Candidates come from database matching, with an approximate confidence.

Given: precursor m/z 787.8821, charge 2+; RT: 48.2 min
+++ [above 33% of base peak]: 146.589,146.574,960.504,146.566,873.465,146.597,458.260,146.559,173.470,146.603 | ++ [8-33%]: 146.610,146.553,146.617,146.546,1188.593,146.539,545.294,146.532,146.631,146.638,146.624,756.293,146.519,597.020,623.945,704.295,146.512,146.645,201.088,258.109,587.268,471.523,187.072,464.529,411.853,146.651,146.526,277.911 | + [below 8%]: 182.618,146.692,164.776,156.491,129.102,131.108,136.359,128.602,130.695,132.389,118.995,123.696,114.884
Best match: ADAEDLSGSIASPDVK (probable)
Modifications: none
Formula: C65H107N17O28
Calculated monoisotopic mass: 1573.7471 Da
Error: +1.6 ppm
Share of listed intensity explained: 25%
Backbone bonds with an ion: 7 of 15
Measured neutral mass: 1573.750 Da
Order taken from the database: A1-D2, D5-L6, G8-A11, P13-K16
Marked peaks: y1-H2O+ 129.102, b2+ 187.072, b3+ 258.109, y4+ 458.260, y5+ 545.294, y9+ 873.465, y10+ 960.504, y12+ 1188.593

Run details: The biological material was derived from Homo sapiens. Sample details: material: B lymphoblastoid cells (EBV-transformed), HLA-DQ8 immunopurified peptides; extract: anti-HLA-DQ immunoaffinity, acid elution. The samples were not digested with a protease. The mass spectrometer was Orbitrap Fusion.